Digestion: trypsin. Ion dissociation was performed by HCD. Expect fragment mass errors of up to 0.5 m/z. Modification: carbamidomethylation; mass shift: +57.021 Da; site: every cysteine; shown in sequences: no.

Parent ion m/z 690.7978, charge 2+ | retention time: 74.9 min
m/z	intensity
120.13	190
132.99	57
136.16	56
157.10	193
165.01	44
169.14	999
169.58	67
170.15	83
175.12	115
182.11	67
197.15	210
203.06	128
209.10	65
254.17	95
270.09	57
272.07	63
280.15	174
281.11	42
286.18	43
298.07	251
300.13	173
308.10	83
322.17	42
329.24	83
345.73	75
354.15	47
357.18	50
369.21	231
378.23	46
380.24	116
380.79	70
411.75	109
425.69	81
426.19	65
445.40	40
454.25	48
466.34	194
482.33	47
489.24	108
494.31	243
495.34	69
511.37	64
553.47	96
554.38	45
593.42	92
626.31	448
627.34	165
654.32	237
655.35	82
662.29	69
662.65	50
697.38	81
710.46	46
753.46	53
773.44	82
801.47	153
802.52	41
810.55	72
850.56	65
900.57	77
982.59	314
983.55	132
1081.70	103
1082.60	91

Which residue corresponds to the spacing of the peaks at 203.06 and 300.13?
For a gap of 97.07, the match is proline (P), with residue mass 97.05.

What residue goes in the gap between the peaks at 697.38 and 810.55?
Gap: 113.17 | Match: leucine or isoleucine (L/I) | Residue mass: 113.08

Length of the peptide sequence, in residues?
A total of 12 residues.

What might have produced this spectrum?
SDPVGDLAHCFY - 99%

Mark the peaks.
626.31: y4
982.59: y8
120.13: imm(F)
300.13: b3
627.34: y4 13C
983.55: y8 13C
203.06: b2
175.12: a2
489.24: y3
1081.70: y9
329.24: y2
697.38: y5
810.55: y6
182.11: y1
272.07: a3
136.16: imm(Y)

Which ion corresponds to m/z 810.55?
For m/z 810.55, the assignment is y6: the last 6 residues (LAHCFY), charge 1+.